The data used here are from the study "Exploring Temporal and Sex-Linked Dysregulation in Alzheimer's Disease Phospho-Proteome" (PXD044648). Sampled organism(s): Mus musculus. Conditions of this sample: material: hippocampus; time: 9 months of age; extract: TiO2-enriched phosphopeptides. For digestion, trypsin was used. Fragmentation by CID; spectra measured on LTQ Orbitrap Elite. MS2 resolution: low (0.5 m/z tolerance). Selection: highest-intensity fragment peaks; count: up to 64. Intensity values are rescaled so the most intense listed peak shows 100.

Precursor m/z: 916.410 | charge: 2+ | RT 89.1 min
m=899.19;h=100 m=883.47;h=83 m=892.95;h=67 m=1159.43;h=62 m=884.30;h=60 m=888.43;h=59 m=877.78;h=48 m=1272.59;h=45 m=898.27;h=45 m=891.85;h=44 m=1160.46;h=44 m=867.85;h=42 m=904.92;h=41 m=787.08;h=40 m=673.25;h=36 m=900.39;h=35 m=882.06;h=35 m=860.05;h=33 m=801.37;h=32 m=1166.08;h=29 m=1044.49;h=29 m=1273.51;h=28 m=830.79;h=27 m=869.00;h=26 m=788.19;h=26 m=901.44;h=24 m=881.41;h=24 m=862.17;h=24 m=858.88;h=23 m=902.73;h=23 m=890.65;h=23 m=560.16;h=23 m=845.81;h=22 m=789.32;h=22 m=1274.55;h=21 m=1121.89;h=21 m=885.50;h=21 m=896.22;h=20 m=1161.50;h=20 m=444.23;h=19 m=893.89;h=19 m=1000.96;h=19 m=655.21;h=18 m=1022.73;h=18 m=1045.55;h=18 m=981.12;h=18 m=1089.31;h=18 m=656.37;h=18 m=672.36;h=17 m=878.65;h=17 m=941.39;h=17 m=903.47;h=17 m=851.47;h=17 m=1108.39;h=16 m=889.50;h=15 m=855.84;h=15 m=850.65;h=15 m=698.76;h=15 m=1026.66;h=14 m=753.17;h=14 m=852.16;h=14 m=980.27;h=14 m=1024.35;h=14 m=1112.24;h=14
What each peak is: 444.23 y4; 672.36 y6; 801.37 y7; 1044.49 y9; 1159.43 y10; 1272.59 y11; 787.08 y13^2+; 858.88 y15^2+; 560.16 b5; 673.25 b6; 655.21 b6-H2O; 899.19 b8-H2O; 1045.55 y9 iso1; 1160.46 y10 iso1
ID: DGSGY[+79.9663]IDENELDALLK
Probability correct: 0.75
Runners-up: DGS[+79.9663]GYIDENELDALLK, probability 0.10
Localization is not certain.
Source protein: Calretinin (Calb2, Q08331); Location: 210-225